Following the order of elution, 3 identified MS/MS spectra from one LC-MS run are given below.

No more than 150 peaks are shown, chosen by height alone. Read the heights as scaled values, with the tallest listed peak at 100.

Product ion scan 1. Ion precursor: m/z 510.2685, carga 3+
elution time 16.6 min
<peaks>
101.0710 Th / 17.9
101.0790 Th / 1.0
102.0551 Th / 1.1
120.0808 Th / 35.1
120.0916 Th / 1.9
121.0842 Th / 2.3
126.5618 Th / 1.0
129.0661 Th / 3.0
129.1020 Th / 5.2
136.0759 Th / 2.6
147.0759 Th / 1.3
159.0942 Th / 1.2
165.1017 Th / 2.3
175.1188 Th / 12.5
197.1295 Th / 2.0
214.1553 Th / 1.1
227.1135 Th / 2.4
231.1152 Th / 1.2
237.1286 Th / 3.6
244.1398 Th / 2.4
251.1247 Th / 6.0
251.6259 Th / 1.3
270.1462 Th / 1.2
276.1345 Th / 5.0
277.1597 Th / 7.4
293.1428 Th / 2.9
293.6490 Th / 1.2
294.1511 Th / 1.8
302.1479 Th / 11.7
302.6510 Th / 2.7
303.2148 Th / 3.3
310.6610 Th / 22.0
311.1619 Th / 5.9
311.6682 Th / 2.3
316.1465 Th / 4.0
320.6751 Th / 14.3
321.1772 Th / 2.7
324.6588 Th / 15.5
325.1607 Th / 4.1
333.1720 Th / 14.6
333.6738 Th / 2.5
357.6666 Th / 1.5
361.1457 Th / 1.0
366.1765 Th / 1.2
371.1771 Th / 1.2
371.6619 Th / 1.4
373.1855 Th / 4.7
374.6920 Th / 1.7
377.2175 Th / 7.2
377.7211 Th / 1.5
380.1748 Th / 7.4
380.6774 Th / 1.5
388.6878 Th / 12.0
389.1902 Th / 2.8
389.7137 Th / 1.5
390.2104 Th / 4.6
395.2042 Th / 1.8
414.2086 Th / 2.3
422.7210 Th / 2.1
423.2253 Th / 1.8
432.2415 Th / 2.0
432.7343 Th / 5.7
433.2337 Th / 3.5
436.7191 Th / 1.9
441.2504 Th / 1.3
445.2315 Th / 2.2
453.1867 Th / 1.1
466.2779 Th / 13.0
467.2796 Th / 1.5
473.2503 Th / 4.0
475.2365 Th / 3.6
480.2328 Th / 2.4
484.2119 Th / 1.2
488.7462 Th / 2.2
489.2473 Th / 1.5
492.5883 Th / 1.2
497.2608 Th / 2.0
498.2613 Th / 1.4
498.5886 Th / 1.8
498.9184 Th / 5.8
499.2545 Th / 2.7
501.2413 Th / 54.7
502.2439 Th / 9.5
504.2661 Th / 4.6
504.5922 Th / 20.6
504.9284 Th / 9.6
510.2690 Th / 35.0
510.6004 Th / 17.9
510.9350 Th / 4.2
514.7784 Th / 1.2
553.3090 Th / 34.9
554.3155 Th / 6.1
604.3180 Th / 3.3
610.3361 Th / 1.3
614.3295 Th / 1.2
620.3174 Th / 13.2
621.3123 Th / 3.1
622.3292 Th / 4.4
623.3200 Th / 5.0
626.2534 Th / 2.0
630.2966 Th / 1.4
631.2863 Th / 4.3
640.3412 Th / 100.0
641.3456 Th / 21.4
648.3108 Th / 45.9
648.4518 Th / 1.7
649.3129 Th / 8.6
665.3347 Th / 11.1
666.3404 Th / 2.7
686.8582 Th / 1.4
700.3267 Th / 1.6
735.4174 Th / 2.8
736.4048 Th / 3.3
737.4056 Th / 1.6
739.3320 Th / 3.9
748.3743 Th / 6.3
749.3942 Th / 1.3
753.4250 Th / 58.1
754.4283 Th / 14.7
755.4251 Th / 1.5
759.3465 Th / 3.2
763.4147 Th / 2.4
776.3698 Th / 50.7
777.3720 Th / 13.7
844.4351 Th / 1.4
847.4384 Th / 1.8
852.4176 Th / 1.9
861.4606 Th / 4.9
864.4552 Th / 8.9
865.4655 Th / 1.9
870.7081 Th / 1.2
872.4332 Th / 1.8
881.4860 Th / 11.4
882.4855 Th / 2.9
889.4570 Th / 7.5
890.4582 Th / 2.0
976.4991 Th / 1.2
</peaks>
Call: SREQFQLSSYKR - 0.99
Marked peaks: 175.1188 -> y1 | 303.2148 -> y2 | 466.2779 -> y3 | 553.3090 -> y4 | 277.1597 -> y4^2 | 640.3412 -> y5 | 320.6751 -> y5^2 | 753.4250 -> y6 | 377.2175 -> y6^2 | 881.4860 -> y7 | 441.2504 -> y7^2 | 514.7784 -> y8^2 | 244.1398 -> b2 | 373.1855 -> b3 | 501.2413 -> b4 | 251.1247 -> b4^2 | 648.3108 -> b5 | 324.6588 -> b5^2 | 776.3698 -> b6 | 388.6878 -> b6^2 | 889.4570 -> b7 | 445.2315 -> b7^2 | 488.7462 -> b8^2 | 622.3292 -> y5-18 | 623.3200 -> y5-17 | 311.6682 -> y5-18^2 | 735.4174 -> y6-18 | 736.4048 -> y6-17 | 864.4552 -> y7-17 | 432.2415 -> y7-18^2 | 432.7343 -> y7-17^2 | 227.1135 -> b2-17 | 484.2119 -> b4-17 | 630.2966 -> b5-18 | 631.2863 -> b5-17 | 316.1465 -> b5-17^2 | 759.3465 -> b6-17 | 380.1748 -> b6-17^2 | 872.4332 -> b7-17 | 436.7191 -> b7-17^2 | 480.2328 -> b8-17^2 | 473.2503 -> a4 | 620.3174 -> a5 | 748.3743 -> a6 | 861.4606 -> a7 | 504.2661 -> p-18^3 | 504.5922 -> p-17^3 | 510.2690 -> p^3 | 276.1345 -> internal QF | 414.2086 -> internal REQ | 101.0710 -> imm. Q | 102.0551 -> imm. E | 120.0808 -> imm. F | 136.0759 -> imm. Y | 121.0842 -> imm. F isotope | 251.6259 -> b4^2 isotope | 321.1772 -> y5^2 isotope | 325.1607 -> b5^2 isotope | 377.7211 -> y6^2 isotope | 380.6774 -> b6-17^2 isotope | 389.1902 -> b6^2 isotope | 433.2337 -> y7-17^2 isotope | 467.2796 -> y3 isotope | 489.2473 -> b8^2 isotope | 502.2439 -> b4 isotope | 504.9284 -> p-17^3 isotope | 510.6004 -> p^3 isotope | 510.9350 -> p^3 2nd isotope | 554.3155 -> y4 isotope | 641.3456 -> y5 isotope | 649.3129 -> b5 isotope | 737.4056 -> y6-17 isotope | 754.4283 -> y6 isotope | 755.4251 -> y6 2nd isotope | 777.3720 -> b6 isotope | 865.4655 -> y7-17 isotope | 882.4855 -> y7 isotope | 890.4582 -> b7 isotope

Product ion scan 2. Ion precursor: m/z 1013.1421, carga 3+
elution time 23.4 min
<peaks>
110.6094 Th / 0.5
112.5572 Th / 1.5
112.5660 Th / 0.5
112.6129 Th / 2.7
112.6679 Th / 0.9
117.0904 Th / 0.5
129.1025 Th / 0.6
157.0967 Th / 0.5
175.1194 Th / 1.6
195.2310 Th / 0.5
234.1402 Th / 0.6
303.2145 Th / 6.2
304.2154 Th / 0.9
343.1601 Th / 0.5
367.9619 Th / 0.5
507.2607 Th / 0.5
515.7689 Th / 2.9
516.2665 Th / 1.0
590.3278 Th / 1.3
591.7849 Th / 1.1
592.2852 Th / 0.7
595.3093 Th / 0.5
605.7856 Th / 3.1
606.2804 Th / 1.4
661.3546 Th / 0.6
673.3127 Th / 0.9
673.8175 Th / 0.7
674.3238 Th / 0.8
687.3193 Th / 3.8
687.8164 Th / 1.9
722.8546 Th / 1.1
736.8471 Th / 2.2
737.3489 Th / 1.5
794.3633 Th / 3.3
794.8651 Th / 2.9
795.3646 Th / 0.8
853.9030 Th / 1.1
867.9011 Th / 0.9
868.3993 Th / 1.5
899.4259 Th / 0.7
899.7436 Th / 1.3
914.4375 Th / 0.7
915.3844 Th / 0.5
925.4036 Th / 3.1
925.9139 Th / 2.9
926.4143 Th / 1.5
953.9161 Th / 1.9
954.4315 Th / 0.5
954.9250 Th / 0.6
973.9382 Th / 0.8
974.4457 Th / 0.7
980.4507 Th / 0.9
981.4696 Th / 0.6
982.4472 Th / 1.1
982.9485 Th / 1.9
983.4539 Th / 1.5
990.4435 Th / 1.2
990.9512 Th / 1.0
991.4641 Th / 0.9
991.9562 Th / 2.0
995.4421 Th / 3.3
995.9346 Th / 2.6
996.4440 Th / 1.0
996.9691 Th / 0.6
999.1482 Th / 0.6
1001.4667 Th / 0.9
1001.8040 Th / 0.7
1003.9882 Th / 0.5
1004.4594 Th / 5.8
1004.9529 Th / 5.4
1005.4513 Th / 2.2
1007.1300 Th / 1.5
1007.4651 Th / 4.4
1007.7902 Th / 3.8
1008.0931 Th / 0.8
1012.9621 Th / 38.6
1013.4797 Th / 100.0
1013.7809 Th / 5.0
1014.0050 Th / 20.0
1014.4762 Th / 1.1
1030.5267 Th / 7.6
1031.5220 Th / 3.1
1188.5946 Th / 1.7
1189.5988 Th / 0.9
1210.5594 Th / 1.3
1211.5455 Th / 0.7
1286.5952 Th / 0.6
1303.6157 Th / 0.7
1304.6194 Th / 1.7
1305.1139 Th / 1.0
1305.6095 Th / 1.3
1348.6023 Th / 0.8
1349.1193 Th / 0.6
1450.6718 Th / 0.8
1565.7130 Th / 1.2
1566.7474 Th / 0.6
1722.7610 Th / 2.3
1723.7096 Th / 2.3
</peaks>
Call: VGADSPENRFHYVDFDGTPGNTAGGNKSK - 0.99
Marked peaks: 234.1402 -> y2 | 590.3278 -> y6 | 661.3546 -> y7 | 1030.5267 -> y11 | 515.7689 -> y11^2 | 1188.5946 -> y13 | 1303.6157 -> y14 | 1450.6718 -> y15 | 1565.7130 -> y16 | 914.4375 -> y18^2 | 982.9485 -> y19^2 | 1304.6194 -> y24^2 | 157.0967 -> b2 | 343.1601 -> b4 | 1210.5594 -> b11 | 605.7856 -> b11^2 | 687.3193 -> b12^2 | 736.8471 -> b13^2 | 794.3633 -> b14^2 | 867.9011 -> b15^2 | 925.4036 -> b16^2 | 953.9161 -> b17^2 | 1004.4594 -> b18^2 | 507.2607 -> y11-17^2 | 1286.5952 -> y14-17 | 973.9382 -> y19-18^2 | 995.4421 -> b18-18^2 | 129.1025 -> a2 | 1007.1300 -> p-18^3 | 1007.4651 -> p-17^3 | 516.2665 -> y11^2 isotope | 687.8164 -> b12^2 isotope | 737.3489 -> b13^2 isotope | 794.8651 -> b14^2 isotope | 795.3646 -> b14^2 2nd isotope | 868.3993 -> b15^2 isotope | 974.4457 -> y19-18^2 isotope | 983.4539 -> y19^2 isotope | 1004.9529 -> b18^2 isotope | 1005.4513 -> b18^2 2nd isotope | 1031.5220 -> y11 isotope | 1189.5988 -> y13 isotope | 1305.1139 -> y24^2 isotope | 1305.6095 -> y24^2 2nd isotope

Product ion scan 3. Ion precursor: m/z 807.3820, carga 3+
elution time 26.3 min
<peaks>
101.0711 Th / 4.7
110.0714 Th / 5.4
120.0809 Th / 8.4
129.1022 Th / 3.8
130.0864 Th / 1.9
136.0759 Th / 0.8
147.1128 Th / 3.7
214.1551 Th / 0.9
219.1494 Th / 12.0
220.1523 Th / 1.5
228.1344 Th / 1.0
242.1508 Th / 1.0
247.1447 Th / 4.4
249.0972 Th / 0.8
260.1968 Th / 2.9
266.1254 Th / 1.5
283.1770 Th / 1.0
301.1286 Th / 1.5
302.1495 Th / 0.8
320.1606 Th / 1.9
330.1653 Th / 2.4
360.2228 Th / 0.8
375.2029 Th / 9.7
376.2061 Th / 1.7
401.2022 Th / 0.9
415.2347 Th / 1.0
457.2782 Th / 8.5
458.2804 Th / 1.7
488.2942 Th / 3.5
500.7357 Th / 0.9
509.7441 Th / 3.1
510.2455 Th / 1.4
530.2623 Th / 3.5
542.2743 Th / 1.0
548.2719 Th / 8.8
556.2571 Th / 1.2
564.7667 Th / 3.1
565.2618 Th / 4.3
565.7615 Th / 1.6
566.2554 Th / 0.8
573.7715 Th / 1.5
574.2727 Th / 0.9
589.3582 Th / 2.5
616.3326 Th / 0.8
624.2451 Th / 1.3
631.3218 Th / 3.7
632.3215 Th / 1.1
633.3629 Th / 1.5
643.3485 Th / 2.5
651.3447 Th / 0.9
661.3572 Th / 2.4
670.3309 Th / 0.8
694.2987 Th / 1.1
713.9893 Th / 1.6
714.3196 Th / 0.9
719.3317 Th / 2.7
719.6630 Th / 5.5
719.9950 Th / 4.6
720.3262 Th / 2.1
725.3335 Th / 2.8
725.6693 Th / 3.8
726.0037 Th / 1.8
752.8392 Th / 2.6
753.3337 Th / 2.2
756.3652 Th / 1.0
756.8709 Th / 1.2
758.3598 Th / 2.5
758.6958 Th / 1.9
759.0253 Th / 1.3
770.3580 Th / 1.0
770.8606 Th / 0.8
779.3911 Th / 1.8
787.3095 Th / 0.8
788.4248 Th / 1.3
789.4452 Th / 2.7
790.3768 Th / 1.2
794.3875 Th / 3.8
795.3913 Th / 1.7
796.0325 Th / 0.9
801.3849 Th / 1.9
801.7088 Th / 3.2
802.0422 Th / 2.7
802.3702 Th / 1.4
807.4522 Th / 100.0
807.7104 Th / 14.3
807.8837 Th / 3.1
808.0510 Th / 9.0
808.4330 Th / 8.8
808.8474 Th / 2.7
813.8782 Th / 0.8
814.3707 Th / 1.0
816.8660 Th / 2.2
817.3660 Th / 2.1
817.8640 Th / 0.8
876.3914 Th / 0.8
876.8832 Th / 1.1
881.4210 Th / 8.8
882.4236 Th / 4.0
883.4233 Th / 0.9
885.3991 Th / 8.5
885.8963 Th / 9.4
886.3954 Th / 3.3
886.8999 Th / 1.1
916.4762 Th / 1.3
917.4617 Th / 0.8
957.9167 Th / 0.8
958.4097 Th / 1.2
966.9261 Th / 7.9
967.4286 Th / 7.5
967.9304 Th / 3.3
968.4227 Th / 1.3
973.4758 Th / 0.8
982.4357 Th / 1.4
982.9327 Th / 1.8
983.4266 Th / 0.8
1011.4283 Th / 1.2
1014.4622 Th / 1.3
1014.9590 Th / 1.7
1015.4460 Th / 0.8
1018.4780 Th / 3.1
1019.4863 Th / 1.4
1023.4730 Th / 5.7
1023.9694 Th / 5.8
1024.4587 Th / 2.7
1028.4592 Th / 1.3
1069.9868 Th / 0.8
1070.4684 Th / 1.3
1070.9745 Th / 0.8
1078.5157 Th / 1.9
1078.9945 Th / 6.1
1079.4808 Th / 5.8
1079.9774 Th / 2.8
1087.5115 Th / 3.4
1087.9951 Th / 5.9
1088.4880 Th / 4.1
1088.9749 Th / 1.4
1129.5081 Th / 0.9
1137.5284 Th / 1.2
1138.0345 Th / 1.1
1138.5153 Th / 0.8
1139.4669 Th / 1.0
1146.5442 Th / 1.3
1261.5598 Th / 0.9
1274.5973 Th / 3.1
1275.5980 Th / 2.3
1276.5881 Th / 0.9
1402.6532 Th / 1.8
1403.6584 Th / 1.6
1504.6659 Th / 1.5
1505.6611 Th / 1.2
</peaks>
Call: FVQLYHQGWDQHSYC[+71.0371]PGGVK - 0.90
Marked peaks: 147.1128 -> y1 | 360.2228 -> y4 | 457.2782 -> y5 | 631.3218 -> y6 | 794.3875 -> y7 | 881.4210 -> y8 | 1018.4780 -> y9 | 509.7441 -> y9^2 | 1146.5442 -> y10 | 573.7715 -> y10^2 | 1261.5598 -> y11 | 1504.6659 -> y13 | 752.8392 -> y13^2 | 816.8660 -> y14^2 | 885.3991 -> y15^2 | 966.9261 -> y16^2 | 1023.4730 -> y17^2 | 1087.5115 -> y18^2 | 725.3335 -> y18^3 | 758.3598 -> y19^3 | 247.1447 -> b2 | 375.2029 -> b3 | 488.2942 -> b4 | 651.3447 -> b5 | 788.4248 -> b6 | 916.4762 -> b7 | 973.4758 -> b8 | 1274.5973 -> b10 | 1402.6532 -> b11 | 770.3580 -> b12^2 | 813.8782 -> b13^2 | 982.4357 -> b15^2 | 1087.9951 -> b18^2 | 1137.5284 -> b19^2 | 129.1022 -> y1-18 | 130.0864 -> y1-17 | 500.7357 -> y9-18^2 | 1129.5081 -> y10-17 | 564.7667 -> y10-18^2 | 565.2618 -> y10-17^2 | 876.3914 -> y15-18^2 | 876.8832 -> y15-17^2 | 957.9167 -> y16-18^2 | 958.4097 -> y16-17^2 | 1014.4622 -> y17-18^2 | 1078.9945 -> b18-18^2 | 1079.4808 -> b18-17^2 | 219.1494 -> a2 | 801.3849 -> p-18^3 | 801.7088 -> p-17^3 | 214.1551 -> internal QL-28 | 228.1344 -> internal VQ | 242.1508 -> internal QL | 266.1254 -> internal HQ | 301.1286 -> internal YH | 542.2743 -> internal QLYH | 101.0711 -> imm. Q | 110.0714 -> imm. H | 120.0809 -> imm. F | 136.0759 -> imm. Y | 220.1523 -> a2 isotope | 376.2061 -> b3 isotope | 458.2804 -> y5 isotope | 510.2455 -> y9^2 isotope | 565.7615 -> y10-17^2 isotope | 574.2727 -> y10^2 isotope | 632.3215 -> y6 isotope | 725.6693 -> y18^3 isotope | 726.0037 -> y18^3 2nd isotope | 758.6958 -> y19^3 isotope | 759.0253 -> y19^3 2nd isotope | 770.8606 -> b12^2 isotope | 795.3913 -> y7 isotope | 802.0422 -> p-17^3 isotope | 802.3702 -> p-17^3 2nd isotope | 817.3660 -> y14^2 isotope | 817.8640 -> y14^2 2nd isotope | 882.4236 -> y8 isotope | 883.4233 -> y8 2nd isotope | 885.8963 -> y15^2 isotope | 886.3954 -> y15^2 2nd isotope | 886.8999 -> y15^2 3rd isotope | 967.4286 -> y16^2 isotope | 967.9304 -> y16^2 2nd isotope | 982.9327 -> b15^2 isotope | 983.4266 -> b15^2 2nd isotope | 1014.9590 -> y17-18^2 isotope | 1019.4863 -> y9 isotope | 1023.9694 -> y17^2 isotope | 1079.9774 -> b18-17^2 isotope | 1088.4880 -> b18^2 isotope | 1138.0345 -> b19^2 isotope | 1275.5980 -> b10 isotope | 1403.6584 -> b11 isotope | 1505.6611 -> y13 isotope

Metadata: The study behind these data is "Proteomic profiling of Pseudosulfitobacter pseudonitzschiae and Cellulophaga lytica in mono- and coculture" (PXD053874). The study's record names Cellulophaga lytica and Pseudosulfitobacter pseudonitzschiae. Proteins were subjected to digestion with trypsin. Setup: Orbitrap Exploris 480, HCD.